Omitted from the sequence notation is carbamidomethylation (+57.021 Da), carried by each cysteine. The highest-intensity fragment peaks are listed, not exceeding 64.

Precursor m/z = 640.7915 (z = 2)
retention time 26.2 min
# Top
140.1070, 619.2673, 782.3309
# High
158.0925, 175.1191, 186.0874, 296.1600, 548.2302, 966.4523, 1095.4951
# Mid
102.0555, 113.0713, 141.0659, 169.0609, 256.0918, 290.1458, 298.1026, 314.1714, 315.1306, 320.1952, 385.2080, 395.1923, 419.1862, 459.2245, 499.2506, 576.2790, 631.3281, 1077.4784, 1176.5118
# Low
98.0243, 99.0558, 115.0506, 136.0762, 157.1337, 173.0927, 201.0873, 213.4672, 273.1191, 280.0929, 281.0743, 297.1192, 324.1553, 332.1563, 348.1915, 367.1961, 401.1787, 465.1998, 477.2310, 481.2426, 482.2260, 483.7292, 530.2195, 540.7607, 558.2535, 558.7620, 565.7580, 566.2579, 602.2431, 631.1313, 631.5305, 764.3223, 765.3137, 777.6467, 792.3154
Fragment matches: 175.1191 y1 +R; 290.1458 y2 +D; 419.1862 y3 +E; 548.2302 y4 +E; 619.2673 y5 +A; 782.3309 y6 +Y; 966.4523 y7 +K(+56.03); 483.7292 y7^2+; 1095.4951 y8 +E; 186.0874 b2 +NA; 315.1306 b3 +E; 499.2506 b4 +K(+56.03); 273.1191 y2-NH3; 401.1787 y3-H2O; 530.2195 y4-H2O; 602.2431 y5-NH3; 764.3223 y6-H2O; 1077.4784 y8-H2O; 169.0609 b2-NH3; 297.1192 b3-H2O; 298.1026 b3-NH3; 481.2426 b4-H2O; 482.2260 b4-NH3; 158.0925 a2; 173.0927 internal AE-CO; 201.0873 internal AE; 296.1600 internal EK(+56.03)-H2O; 314.1714 internal EK(+56.03); 320.1952 internal K(+56.03)Y-CO; 348.1915 internal K(+56.03)Y; 367.1961 internal AEK(+56.03)-H2O; 385.2080 internal AEK(+56.03); 459.2245 internal EK(+56.03)Y-H2O; 477.2310 internal EK(+56.03)Y; 102.0555 imm(E); 136.0762 imm(Y)
ID: NAEK(+56.03)YAEEDR
Conf.: 90%
Modified residues: propionylation on K4
Molecular formula: C53H81N15O22
Calculated mass: 1279.5681 Da
Precursor error: +0.3 ppm
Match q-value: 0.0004
Organism: Mus musculus
Observed mass: 1279.568 Da

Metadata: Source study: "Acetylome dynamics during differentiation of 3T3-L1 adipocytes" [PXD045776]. The material is from Mus musculus. Sample details: strain: 3T3-L1; material: differentiating adipocyte cells; extract: acetyl-lysine peptide immunoaffinity enrichment. Cleaved with trypsin. Instrument for these spectra: Q Exactive HF.